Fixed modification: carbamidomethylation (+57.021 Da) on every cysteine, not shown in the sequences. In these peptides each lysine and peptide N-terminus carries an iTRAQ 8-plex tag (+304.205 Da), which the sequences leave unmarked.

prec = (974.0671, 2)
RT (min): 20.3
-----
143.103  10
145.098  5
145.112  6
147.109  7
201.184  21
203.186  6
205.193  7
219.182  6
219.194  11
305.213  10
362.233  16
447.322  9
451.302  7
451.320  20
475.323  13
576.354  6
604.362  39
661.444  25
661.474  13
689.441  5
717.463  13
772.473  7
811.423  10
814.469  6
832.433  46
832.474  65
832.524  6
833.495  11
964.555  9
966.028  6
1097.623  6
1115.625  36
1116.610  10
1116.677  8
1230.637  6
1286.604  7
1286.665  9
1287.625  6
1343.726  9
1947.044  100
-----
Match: GLEIDPNNEPLK [99%]
Modified residues: only the fixed ones
Chemical formula: C72[13C]14H143N21[15N]2O27
Precursor error: +13.5 ppm
Cleavages seen: 6 of 11
Observed mass: 1946.120 Da
Stretches of unproven order: I4-D5, P6-E9, P10-L11
Fragment matches: y1 451.320, y3 661.444, y7 1115.625, y9 1343.726, b1 362.233, b2 475.323, b3 604.362, b5 832.474, b9 1286.665, y4-H2O 772.473, y7-H2O 1097.623, b5-H2O 814.469, a2 447.322, cleaved tag 305.213

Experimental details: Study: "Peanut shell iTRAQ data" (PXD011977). The sample was obtained from Arachis hypogaea. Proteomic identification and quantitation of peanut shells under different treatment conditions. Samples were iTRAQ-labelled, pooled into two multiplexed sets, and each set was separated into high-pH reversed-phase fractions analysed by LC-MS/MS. Conditions of this sample: run type: fraction series; material: shell; extract: high-pH reversed-phase peptide fraction; itraq channels: mixed treatment conditions. Enzyme: trypsin. The peptides were measured on TripleTOF 5600.